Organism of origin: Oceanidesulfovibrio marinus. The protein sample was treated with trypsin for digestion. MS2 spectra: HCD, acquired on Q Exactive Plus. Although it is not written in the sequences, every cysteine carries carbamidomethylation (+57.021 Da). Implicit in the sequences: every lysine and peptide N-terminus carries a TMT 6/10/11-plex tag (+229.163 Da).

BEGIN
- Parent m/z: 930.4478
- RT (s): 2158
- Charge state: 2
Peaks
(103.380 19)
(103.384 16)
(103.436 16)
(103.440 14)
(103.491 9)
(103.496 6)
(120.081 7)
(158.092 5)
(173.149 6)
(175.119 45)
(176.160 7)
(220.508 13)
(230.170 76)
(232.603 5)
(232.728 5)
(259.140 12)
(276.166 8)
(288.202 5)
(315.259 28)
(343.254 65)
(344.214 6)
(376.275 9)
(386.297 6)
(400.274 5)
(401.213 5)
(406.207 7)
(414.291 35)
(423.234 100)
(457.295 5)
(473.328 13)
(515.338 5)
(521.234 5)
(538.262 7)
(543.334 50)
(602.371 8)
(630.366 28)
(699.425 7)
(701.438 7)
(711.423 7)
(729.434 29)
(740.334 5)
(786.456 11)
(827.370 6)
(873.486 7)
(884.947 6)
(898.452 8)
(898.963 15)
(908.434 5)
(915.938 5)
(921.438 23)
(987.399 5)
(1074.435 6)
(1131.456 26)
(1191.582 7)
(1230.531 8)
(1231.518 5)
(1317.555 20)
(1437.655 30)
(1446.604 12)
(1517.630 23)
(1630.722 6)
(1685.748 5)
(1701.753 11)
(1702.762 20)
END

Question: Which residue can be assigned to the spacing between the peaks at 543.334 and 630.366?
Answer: The peaks are 87.032 apart, matching serine (S) with residue mass 87.032.

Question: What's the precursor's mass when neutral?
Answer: Neutral mass: 1858.881 Da; formula: (m/z − 1.00728) × 2.

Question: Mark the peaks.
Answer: 175.119 = y1 +R, 276.166 = y2 +T, 423.234 = y3 +F, 538.262 = y4 +D, 740.334 = y6 +AM, 827.370 = y7 +S, 987.399 = y8 +C, 1074.435 = y9 +S, 1131.456 = y10 +G, 1230.531 = y11 +V, 1317.555 = y12 +S, 1446.604 = y13 +E, 1517.630 = y14 +A, 343.254 = b1 +L, 414.291 = b2 +A, 543.334 = b3 +E, 630.366 = b4 +S, 729.434 = b5 +V, 786.456 = b6 +G, 873.486 = b7 +S, 1191.582 = b10 +CSA, 1437.655 = b12 +MD, 158.092 = y1-NH3, 259.140 = y2-NH3, 406.207 = y3-NH3, 521.234 = y4-NH3, 711.423 = b5-H2O, 315.259 = a1, 386.297 = a2, 515.338 = a3, 602.371 = a4, 701.438 = a5, 921.438 = prec-H2O++, 120.081 = immonium F, 230.170 = intact tag

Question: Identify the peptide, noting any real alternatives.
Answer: LAESVGSCSAMDFTR
Est. probability: 0.99